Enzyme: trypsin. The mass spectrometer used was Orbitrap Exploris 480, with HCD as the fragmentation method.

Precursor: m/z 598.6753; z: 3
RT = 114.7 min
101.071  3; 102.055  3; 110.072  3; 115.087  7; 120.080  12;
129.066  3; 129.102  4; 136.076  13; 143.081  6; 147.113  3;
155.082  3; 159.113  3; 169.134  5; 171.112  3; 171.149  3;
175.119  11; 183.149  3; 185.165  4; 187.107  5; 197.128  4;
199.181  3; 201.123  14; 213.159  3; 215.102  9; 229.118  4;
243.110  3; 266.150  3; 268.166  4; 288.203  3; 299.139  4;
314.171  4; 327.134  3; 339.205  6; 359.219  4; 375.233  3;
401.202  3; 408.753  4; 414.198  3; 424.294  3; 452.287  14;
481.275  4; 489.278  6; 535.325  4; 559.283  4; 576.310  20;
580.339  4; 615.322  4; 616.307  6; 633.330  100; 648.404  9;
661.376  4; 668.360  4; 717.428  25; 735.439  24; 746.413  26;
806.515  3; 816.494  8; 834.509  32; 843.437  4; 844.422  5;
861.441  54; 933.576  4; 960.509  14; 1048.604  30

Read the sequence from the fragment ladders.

Since the precursor at m/z 598.6753 has charge 3+, its neutral mass is 1793.004 Da.

y ions, from the C-terminus, starting at water plus a proton (19.018):
y1 175.119: +156.101 = R
y2 288.203: +113.084 = L/I
y3 375.233: +87.030 = S
y4 489.278: +114.045 = N
y5 576.310: +87.032 = S
y6 633.330: +57.020 = G
y7 746.413: +113.083 = L/I
y8 861.441: +115.028 = D
y9 960.509: +99.068 = V
Delta (MH+ - last y): 833.50 = a stretch that the mass alone does not identify

The b series goes from the N-terminus, and its starting value is a proton (1.007):
b(n) 268.166: +267.159 = a stretch that the mass alone does not identify
b(n) 452.287: +184.121 = maybe A + L/I; order not shown
b(n) 648.404: +196.117 = maybe P + V; order not shown
b(n) 735.439: +87.035 = S
b(n) 834.509: +99.070 = V
b(n) 933.576: +99.067 = V
b(n) 1048.604: +115.028 = D

These singly charged ions give only part of the sequence: [267.159][184.121][196.117]SVVDLGSNSLR. I and L are not distinguished.

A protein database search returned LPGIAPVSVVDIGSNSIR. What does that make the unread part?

LPG accounts for the 267.159 gap (calc. 267.158).
IA accounts for the 184.121 gap (calc. 184.121).
PV accounts for the 196.117 gap (calc. 196.121).
Its calculated mass is 1793.005 Da, and the precursor gives 1793.004.

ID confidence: confident
Ion assignments: internal PG = 155.08; internal VS-CO = 159.11; internal PV-CO = 169.13; internal GI = 171.11; y1 = 175.12; a2 = 183.15; internal VS = 187.11; internal PV = 197.13; internal SI = 201.12; internal VD = 215.10; internal DI = 229.12; b3 = 268.17; y2 = 288.20; internal VVD = 314.17; internal PGIA = 339.21; y3 = 375.23; internal SVVD = 401.20; a5 = 424.29; b5 = 452.29; y4 = 489.28; internal PGIAPV = 535.33; y5-NH3 = 559.28; y5 = 576.31; y6-H2O = 615.32; y6-NH3 = 616.31; y6 = 633.33; b7 = 648.40; b8-H2O = 717.43; b8 = 735.44; y7 = 746.41; a9 = 806.52; b9-H2O = 816.49; b9 = 834.51; y8-H2O = 843.44; y8-NH3 = 844.42; y8 = 861.44; b10 = 933.58; y9 = 960.51; b11 = 1048.60